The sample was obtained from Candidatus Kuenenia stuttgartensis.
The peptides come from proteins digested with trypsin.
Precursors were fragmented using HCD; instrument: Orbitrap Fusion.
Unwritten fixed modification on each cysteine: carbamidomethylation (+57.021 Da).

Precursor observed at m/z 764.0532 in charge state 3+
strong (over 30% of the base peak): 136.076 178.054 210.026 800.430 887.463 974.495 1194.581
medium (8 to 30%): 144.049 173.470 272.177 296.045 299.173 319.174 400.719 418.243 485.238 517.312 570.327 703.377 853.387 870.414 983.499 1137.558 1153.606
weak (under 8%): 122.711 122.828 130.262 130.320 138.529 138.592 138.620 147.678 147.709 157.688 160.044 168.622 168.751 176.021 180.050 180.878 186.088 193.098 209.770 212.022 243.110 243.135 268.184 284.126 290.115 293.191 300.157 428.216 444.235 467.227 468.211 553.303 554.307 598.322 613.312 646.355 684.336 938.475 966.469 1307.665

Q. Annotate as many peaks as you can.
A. 319.174 is y3 +GSR; 418.243 is y4 +V; 517.312 is y5 +V; 646.355 is y6 +E; 703.377 is y7 +G; 800.430 is y8 +P; 400.719 is y8++; 887.463 is y9 +S; 444.235 is y9++; 974.495 is y10 +S; 1137.558 is y11 +Y; 1194.581 is y12 +G; 1307.665 is y13 +L; 613.312 is b5; 870.414 is b8 +GAE; 983.499 is b9 +I; 1153.606 is b11 +LG; 853.387 is b8-NH3; 966.469 is b9-NH3; 272.177 is a2; 243.110 is internal-NQ; 243.135 is internal-EI; 284.126 is internal-PGE; 136.076 is imm(Y)

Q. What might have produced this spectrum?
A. WINQAGAEILGYSSPGEVVGSR (confidence 99%)

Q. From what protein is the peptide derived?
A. histidine kinase (KsCSTR_14580, Q1Q1C9, Kuenenia stuttgartiensis), residues 159 to 180.

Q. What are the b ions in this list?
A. b5, b8, b9 and b11.